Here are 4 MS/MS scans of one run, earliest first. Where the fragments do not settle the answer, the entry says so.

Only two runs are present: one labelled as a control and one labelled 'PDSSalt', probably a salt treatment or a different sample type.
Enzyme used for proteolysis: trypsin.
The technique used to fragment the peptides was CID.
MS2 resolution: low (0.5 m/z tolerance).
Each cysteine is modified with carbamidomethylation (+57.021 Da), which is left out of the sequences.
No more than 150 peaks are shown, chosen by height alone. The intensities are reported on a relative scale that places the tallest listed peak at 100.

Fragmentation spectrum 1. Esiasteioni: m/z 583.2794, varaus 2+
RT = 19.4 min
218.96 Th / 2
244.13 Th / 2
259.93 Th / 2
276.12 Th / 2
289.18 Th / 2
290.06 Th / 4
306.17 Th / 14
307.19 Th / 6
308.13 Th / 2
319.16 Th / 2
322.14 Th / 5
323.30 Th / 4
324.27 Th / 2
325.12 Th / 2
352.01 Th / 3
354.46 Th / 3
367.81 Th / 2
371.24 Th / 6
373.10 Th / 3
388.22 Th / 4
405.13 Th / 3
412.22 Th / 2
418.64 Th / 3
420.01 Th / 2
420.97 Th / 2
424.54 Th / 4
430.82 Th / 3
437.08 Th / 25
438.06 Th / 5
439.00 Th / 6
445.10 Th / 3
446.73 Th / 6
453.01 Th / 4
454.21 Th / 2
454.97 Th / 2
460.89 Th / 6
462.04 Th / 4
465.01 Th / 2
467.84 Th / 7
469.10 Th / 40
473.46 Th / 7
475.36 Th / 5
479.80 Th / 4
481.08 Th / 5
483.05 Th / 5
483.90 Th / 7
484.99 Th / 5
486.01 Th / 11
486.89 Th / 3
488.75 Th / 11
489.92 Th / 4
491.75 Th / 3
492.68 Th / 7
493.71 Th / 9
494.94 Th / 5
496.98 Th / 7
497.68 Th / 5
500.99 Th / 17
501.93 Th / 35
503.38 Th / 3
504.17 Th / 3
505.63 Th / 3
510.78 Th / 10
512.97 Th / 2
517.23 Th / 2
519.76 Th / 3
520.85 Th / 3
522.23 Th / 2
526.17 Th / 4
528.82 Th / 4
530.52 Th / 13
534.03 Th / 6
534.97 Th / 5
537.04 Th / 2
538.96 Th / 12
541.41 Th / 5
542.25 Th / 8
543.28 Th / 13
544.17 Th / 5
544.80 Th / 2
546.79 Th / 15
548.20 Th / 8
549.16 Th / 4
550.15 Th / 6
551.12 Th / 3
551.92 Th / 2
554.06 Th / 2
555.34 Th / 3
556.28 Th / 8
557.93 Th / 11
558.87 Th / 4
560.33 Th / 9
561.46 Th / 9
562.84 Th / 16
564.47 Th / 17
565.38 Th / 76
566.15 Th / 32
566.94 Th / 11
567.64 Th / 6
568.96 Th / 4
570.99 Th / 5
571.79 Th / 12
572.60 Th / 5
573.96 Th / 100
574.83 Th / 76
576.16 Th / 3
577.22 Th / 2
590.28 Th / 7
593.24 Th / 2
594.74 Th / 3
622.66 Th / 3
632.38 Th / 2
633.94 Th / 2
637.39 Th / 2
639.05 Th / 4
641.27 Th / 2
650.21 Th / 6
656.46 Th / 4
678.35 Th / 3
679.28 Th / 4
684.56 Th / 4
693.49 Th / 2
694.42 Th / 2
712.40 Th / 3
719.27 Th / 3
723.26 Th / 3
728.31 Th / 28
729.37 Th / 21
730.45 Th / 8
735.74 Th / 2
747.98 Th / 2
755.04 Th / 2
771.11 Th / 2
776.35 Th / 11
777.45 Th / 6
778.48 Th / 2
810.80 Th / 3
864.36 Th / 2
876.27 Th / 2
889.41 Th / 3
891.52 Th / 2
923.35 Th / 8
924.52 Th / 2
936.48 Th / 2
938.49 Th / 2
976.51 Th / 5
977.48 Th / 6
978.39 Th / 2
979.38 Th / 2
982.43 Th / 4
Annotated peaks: 538.96 = y10++, 488.75 = y4 or y9++
Top candidate: STSLGETQADR as its M+1 isotope
Est. probability: 0.65

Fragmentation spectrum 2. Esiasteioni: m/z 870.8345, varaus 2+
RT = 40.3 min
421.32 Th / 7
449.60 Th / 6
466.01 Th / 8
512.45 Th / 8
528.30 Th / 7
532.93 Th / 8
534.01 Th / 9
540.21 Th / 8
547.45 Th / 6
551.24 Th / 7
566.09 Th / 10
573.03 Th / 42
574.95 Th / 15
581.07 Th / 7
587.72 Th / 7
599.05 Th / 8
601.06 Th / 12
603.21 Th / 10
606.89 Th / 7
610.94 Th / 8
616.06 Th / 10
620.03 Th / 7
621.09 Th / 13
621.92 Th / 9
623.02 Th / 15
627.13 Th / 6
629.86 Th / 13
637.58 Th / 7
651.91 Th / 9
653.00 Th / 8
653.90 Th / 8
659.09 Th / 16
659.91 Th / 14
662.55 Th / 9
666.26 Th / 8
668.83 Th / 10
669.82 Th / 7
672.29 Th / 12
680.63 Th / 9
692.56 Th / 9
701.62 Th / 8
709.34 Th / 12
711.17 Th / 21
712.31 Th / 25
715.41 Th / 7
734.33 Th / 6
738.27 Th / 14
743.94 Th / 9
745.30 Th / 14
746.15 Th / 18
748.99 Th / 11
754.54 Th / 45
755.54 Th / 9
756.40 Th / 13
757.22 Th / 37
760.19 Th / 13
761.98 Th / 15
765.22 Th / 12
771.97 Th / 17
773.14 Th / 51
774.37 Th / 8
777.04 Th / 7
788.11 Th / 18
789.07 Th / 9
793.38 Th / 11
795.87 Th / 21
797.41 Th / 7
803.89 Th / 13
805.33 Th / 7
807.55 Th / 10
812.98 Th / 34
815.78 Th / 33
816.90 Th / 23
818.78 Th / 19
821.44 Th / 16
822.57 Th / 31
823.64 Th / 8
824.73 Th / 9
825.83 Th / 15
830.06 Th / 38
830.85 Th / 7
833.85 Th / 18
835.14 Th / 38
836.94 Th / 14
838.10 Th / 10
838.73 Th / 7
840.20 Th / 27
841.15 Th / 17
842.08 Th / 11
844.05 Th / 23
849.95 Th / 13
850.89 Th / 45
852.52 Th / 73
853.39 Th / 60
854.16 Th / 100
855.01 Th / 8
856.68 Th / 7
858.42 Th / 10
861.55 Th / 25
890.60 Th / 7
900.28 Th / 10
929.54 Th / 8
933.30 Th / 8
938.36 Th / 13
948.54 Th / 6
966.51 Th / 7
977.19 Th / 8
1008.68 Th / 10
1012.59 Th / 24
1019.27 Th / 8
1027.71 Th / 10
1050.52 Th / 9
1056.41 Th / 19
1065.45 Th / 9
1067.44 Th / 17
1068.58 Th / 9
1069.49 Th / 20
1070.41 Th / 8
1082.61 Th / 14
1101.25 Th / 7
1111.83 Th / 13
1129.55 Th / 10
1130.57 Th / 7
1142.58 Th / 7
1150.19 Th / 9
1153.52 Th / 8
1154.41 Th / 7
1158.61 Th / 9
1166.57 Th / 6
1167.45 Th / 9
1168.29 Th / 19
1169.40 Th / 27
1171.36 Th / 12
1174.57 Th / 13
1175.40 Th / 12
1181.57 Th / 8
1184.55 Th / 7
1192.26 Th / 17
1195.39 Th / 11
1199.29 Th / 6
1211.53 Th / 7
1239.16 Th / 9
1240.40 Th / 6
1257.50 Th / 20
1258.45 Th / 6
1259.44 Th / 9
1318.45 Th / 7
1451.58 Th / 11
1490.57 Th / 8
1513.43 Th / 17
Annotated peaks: 551.24 = y5, 711.17 = y6, 840.20 = y7, 1056.41 = y9, 1257.50 = y11, 754.54 = y13++, 900.28 = b8, 666.26 = b6-H2O, 1171.36 = b10-H2O, 1318.45 = b11-H2O, 841.15 = y7 M+1, 1258.45 = y11 M+1
Top candidate: TMSYSNTDECFDGGR as its M+1 isotope
Est. probability: 0.60

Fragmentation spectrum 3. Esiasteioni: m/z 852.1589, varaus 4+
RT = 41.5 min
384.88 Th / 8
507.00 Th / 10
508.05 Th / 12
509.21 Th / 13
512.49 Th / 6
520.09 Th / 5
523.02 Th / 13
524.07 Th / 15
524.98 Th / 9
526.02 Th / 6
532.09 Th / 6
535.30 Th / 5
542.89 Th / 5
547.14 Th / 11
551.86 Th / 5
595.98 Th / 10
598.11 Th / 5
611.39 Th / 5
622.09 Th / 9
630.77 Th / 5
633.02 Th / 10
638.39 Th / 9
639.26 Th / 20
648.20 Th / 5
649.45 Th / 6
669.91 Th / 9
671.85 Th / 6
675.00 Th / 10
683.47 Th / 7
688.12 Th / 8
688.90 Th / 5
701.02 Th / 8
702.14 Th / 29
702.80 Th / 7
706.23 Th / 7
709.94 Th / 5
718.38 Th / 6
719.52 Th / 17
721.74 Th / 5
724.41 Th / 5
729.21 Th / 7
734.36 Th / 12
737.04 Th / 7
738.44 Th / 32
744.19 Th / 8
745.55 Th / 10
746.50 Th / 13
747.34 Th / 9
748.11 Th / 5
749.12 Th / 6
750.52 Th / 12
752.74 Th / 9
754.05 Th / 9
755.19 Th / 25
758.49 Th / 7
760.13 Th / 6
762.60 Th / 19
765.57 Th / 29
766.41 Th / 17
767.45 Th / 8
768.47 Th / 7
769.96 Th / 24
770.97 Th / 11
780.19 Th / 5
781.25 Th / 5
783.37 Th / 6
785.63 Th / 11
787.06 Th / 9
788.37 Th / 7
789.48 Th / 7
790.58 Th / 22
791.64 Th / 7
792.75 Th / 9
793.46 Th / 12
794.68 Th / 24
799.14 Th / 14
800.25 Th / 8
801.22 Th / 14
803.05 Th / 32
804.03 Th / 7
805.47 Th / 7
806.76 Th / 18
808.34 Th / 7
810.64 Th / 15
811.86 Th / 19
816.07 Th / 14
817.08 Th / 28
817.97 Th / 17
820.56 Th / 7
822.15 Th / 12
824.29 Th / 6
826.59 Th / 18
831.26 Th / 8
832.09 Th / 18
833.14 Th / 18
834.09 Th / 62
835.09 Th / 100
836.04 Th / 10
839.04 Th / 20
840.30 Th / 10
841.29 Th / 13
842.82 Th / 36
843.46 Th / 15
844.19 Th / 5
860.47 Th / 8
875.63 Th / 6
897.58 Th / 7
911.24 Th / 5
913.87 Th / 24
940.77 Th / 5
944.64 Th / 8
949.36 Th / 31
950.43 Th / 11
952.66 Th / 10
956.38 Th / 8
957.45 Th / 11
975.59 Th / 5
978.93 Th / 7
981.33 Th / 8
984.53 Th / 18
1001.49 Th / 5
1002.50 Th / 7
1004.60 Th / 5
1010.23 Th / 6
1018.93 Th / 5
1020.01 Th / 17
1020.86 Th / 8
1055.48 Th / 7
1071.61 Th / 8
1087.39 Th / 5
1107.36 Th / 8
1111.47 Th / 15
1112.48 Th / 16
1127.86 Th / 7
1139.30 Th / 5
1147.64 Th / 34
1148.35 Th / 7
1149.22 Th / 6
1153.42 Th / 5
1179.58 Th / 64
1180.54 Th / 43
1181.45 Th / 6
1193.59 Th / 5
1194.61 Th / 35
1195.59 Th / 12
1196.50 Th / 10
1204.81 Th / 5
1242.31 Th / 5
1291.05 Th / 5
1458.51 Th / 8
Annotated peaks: 532.09 = y4, 949.36 = y9, 1107.36 = y11, 1020.01 = y22++, 1055.48 = y23++, 1147.64 = y25++, 765.57 = y25+++, 1111.47 = b12, 790.58 = b18++, 808.34 = b9-H2O, 719.52 = b16++ or y15++, 755.19 = b8 or b17++, 984.53 = y21++ or b22++, 950.43 = y9 M+1
Top candidate: KGPSAGEQAPSTPSAAAADVSSTASASAAGTSTDKNR as its M+1 isotope
Est. probability: 0.90
Modified residues: none; Chemical formula: C136H226N44O58; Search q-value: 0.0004

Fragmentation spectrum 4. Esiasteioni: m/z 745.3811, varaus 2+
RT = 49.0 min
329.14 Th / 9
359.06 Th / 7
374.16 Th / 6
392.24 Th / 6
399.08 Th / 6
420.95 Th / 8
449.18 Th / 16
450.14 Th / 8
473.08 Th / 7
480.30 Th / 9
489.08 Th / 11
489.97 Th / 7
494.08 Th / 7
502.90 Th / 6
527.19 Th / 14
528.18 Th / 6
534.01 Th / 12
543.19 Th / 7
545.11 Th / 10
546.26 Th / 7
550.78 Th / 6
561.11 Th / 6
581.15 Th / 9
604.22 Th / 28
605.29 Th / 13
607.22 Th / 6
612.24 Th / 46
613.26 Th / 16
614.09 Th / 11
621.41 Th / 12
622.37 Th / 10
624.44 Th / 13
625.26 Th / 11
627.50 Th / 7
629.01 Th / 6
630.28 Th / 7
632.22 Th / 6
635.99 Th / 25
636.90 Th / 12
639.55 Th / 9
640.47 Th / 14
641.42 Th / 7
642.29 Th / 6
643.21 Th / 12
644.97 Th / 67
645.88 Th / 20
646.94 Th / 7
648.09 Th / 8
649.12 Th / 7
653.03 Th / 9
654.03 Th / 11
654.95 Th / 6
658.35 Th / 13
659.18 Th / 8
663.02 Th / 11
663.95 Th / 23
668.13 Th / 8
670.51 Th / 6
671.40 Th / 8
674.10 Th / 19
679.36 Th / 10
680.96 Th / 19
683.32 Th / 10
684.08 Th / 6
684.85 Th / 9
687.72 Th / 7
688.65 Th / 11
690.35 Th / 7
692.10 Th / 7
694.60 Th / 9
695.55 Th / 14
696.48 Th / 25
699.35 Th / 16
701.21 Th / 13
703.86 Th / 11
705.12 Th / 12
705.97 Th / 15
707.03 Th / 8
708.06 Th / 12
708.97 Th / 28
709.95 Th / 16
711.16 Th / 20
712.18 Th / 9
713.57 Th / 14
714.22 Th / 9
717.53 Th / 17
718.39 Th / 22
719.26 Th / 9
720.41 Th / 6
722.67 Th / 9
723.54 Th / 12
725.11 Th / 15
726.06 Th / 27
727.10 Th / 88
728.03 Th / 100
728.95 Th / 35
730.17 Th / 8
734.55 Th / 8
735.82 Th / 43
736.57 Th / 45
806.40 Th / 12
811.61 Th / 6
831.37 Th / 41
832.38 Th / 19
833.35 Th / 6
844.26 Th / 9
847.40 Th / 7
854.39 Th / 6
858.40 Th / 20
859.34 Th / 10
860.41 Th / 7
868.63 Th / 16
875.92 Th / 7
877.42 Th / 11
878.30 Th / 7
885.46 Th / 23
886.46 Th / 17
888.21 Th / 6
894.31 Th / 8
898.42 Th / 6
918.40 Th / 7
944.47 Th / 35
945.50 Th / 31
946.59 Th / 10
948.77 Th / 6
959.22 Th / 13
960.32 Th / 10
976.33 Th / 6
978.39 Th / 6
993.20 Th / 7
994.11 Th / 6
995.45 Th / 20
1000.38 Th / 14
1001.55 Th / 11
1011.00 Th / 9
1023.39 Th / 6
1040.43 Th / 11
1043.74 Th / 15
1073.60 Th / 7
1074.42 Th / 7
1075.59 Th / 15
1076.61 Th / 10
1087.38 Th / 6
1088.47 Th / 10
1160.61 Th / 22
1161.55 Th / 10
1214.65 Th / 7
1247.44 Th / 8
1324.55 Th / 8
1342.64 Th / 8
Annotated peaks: 374.16 = y3, 604.22 = y5, 831.37 = y7, 944.47 = y8, 1073.60 = y9, 1160.61 = y10, 644.97 = y11++, 329.14 = b3, 545.11 = b5, 658.35 = b6, 885.46 = b8, 1000.38 = b9, 1214.65 = b11, 1342.64 = b12, 699.35 = y6-H2O, 399.08 = b4-NH3, 527.19 = b5-H2O, 1324.55 = b12-H2O, 630.28 = a6, 735.82 = parent-H2O++, 605.29 = y5 M+1, 832.38 = y7 M+1, 1001.55 = b9 M+1, 1161.55 = y10 M+1
Top candidate: SIQSEINIDDVQK as its M+1 isotope
Est. probability: 0.99
Modified residues: none; Chemical formula: C62H105N17O25; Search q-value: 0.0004